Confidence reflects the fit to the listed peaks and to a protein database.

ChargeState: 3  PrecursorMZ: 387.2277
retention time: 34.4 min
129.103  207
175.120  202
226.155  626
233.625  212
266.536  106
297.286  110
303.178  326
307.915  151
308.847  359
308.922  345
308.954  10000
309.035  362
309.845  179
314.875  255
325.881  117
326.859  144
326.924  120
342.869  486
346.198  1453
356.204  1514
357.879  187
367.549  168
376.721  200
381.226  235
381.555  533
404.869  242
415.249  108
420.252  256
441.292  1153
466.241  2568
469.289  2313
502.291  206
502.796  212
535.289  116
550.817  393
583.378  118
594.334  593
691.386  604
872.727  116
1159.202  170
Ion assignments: 175.120 y1 | 303.178 y2 | 466.241 y3 | 233.625 y3++ | 594.334 y4 | 691.386 y5 | 346.198 y5++ | 502.291 y8++ | 356.204 b3 | 469.289 b4 | 420.252 b7-H2O++ | 441.292 a4 | 381.226 prec-H2O+++ | 381.555 prec-NH3+++ | 502.796 y8++ isotope
Putative peptide: RAQLPKYQR - very strong
Modifications: none
Chemical formula: C51H86N18O13
Precursor mass error: -0.8 ppm
Matched intensity: 45%
Backbone bonds with an ion: 7 of 8
From protein: BUB3-interacting and GLEBS motif-containing protein ZNF207 (ZNF207, O43670)

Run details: Sample organism: Homo sapiens. The sample: material: peripheral blood mononuclear cells; clinical group: acute myeloid leukemia; extract: HLA-bound peptides (immunoprecipitation). Enzyme field: none; sample not digested. MS/MS fragmentation: CID.